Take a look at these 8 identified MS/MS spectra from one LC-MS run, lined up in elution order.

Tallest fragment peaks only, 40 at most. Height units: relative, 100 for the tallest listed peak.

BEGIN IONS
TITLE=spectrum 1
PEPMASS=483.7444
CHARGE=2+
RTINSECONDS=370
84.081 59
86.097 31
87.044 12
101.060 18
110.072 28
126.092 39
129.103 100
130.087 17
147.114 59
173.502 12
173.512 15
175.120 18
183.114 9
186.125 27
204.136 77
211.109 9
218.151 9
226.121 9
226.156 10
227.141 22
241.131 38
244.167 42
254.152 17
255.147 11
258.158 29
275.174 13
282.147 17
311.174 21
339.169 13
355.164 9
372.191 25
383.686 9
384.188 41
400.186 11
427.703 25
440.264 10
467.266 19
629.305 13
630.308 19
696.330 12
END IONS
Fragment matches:
m/z 175.120: y1 +R
m/z 629.305: y5
m/z 383.686: y6(2+) +H
m/z 255.147: y2-NH3
m/z 183.114: b2-H2O
m/z 86.097: imm. L/I
m/z 110.072: imm. H
ID: LSHENNPR
Confidence in the match: highly likely

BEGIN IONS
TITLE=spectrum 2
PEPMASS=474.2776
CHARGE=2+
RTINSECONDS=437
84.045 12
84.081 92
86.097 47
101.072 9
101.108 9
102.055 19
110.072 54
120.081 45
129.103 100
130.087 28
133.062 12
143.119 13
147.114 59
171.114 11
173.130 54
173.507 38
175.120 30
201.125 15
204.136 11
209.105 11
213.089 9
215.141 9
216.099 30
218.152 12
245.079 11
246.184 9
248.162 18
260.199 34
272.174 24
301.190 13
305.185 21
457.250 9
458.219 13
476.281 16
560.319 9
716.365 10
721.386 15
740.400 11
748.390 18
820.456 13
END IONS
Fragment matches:
m/z 147.114: y1 +K
m/z 248.162: y2 +T
m/z 129.103: y1-H2O
m/z 130.087: y1-NH3
m/z 101.108: a1
m/z 84.045: imm. E-H2O
m/z 84.081: imm. K-NH3
m/z 86.097: imm. L/I
m/z 102.055: imm. E
ID: KVEELTTK
Confidence in the match: highly likely

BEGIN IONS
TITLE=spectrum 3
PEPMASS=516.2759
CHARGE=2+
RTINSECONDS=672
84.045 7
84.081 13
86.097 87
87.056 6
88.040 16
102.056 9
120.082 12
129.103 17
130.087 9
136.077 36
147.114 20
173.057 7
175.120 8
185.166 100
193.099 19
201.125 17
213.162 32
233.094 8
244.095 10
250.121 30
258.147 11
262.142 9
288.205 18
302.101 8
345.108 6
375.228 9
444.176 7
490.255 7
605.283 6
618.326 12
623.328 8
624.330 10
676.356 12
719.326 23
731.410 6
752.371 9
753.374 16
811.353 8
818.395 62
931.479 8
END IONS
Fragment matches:
m/z 147.114: y1 +K
m/z 262.142: y2 +D
m/z 375.228: y3 +L
m/z 490.255: y4 +D
m/z 605.283: y5 +D
m/z 719.326: y6 +N
m/z 818.395: y7 +V
m/z 931.479: y8 +I
m/z 213.162: b2 +VI
m/z 129.103: y1-H2O
m/z 130.087: y1-NH3
m/z 185.166: a2
m/z 345.108: internal-NDD
m/z 444.176: internal-VNDD
m/z 84.081: imm. K-NH3
m/z 86.097: imm. L/I
m/z 87.056: imm. N
m/z 88.040: imm. D
ID: VIVNDDLDK selected as M+1
Confidence in the match: highly likely

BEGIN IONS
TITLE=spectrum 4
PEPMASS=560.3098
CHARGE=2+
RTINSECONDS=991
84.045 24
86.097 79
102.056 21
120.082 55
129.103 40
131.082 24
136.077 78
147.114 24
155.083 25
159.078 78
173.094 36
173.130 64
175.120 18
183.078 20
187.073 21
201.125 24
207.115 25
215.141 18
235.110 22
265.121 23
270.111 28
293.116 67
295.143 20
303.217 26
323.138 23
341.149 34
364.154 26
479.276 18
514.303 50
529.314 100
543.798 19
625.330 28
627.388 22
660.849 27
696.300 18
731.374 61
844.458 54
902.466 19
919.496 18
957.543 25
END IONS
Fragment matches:
m/z 147.114: y1 +K
m/z 514.303: y5
m/z 627.388: y6 +L
m/z 919.496: y8 +YE
m/z 201.125: b2 +SL
m/z 129.103: y1-H2O
m/z 902.466: y8-NH3
m/z 173.130: a2
m/z 84.045: imm. E-H2O
m/z 86.097: imm. L/I
m/z 102.056: imm. E
m/z 136.077: imm. Y
ID: SLYELPVNGK
Confidence in the match: highly likely

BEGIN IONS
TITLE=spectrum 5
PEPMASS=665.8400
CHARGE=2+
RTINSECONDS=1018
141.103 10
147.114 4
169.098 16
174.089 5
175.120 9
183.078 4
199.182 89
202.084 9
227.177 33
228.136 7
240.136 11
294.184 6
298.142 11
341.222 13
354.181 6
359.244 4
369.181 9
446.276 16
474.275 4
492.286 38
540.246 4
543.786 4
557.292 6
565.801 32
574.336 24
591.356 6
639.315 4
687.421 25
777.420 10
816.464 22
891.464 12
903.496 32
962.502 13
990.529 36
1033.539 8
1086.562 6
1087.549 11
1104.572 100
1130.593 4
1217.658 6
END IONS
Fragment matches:
m/z 147.114: y1 +K
m/z 294.184: y2 +F
m/z 492.286: y4 +PT
m/z 591.356: y5 +V
m/z 777.420: y7 +GE
m/z 891.464: y8 +N
m/z 962.502: y9 +A
m/z 1033.539: y10 +A
m/z 1130.593: y11 +P
m/z 565.801: y11(2+)
m/z 298.142: b3 +(+42.01)-SAP
m/z 369.181: b4 +A
m/z 474.275: y4-H2O
m/z 557.292: y11-NH3(2+)
m/z 183.078: b2-H2O
m/z 240.136: internal-APA
m/z 354.181: internal-PAAN
m/z 540.246: internal-PAANGE
ID: (+42.01)-SAPAANGEVPTFK
Confidence in the match: almost certain

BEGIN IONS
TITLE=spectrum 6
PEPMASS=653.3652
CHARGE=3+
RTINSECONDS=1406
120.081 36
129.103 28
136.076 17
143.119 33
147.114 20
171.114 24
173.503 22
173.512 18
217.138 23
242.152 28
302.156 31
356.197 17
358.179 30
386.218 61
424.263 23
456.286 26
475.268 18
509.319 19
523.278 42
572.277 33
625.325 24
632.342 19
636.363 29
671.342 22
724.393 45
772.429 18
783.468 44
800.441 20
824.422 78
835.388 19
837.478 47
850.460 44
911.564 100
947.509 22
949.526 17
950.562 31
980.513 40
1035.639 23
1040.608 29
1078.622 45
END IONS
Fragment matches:
m/z 147.114: y1 +K
m/z 911.564: y8
m/z 456.286: y8(2+)
m/z 1040.608: y9 +E
m/z 772.429: y14(2+)
m/z 171.114: b2 +GL
m/z 302.156: b3 +M
m/z 129.103: y1-H2O
m/z 143.119: a2
m/z 242.152: internal-LGA
m/z 120.081: imm. F
ID: GLMLGAEFVEPPTEVIKK
Confidence in the match: highly likely

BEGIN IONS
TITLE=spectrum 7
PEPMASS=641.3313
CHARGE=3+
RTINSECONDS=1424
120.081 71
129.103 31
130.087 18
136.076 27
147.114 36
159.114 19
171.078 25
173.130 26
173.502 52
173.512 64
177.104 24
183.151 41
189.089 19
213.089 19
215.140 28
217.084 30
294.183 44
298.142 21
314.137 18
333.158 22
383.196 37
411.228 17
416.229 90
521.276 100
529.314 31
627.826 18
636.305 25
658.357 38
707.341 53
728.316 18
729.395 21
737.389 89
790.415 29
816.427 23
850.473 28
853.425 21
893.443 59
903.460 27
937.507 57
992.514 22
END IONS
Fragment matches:
m/z 147.114: y1 +K
m/z 521.276: y4 +PNY
m/z 636.305: y5 +D
m/z 707.341: y6 +A
m/z 893.443: y8 +SV
m/z 992.514: y9 +V
m/z 333.158: b3 +GFQ
m/z 129.103: y1-H2O
m/z 130.087: y1-NH3
m/z 177.104: a2
m/z 383.196: internal-VADP
m/z 120.081: imm. F
m/z 136.076: imm. Y
ID: GFQINQELVSVADPNYK
Confidence in the match: highly likely

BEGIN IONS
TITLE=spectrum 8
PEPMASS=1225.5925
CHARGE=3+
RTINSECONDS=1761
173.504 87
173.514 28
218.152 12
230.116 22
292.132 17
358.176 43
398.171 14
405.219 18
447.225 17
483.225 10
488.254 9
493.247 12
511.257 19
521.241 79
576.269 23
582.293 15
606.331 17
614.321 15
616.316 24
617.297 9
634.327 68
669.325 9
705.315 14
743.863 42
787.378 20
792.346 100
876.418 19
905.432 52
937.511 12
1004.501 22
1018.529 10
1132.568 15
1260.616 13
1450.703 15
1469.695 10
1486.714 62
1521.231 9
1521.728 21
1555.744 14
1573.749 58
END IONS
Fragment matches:
m/z 218.152: y2 +AK
m/z 447.225: y4 +ND
m/z 576.269: y5 +E
m/z 705.315: y6 +E
m/z 792.346: y7 +S
m/z 1004.501: y9 +VI
m/z 1132.568: y10 +Q
m/z 1260.616: y11 +Q
m/z 1486.714: y13 +PE
m/z 743.863: y13(2+)
m/z 1573.749: y14 +S
m/z 787.378: y14(2+)
m/z 1521.231: y29(2+)
m/z 230.116: b2 +TQ
m/z 358.176: b3 +Q
m/z 521.241: b4 +Y
m/z 634.327: b5 +I
m/z 1018.529: b9
m/z 1469.695: y13-NH3
m/z 1555.744: y14-H2O
m/z 616.316: b5-H2O
m/z 617.297: b5-NH3
m/z 493.247: a4
m/z 606.331: a5
m/z 292.132: internal-QY
m/z 405.219: internal-QYI
m/z 483.225: internal-PEQQ
m/z 582.293: internal-PEQQV
m/z 1521.728: y29(2+) M+1
ID: TQQYIPSSISAAFDFTSGSISPEQQVISEENDAK
Confidence in the match: highly likely

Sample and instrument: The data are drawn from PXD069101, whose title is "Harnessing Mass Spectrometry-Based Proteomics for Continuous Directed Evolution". The sample material stems from Saccharomyces cerevisiae. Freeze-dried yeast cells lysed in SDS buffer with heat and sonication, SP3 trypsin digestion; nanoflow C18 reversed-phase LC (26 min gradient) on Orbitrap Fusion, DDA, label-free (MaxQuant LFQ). Sample conditions: method: nano C18 LC, Orbitrap Fusion DDA, label-free. Digestion of the proteins employed trypsin. Spectra were acquired by HCD fragmentation.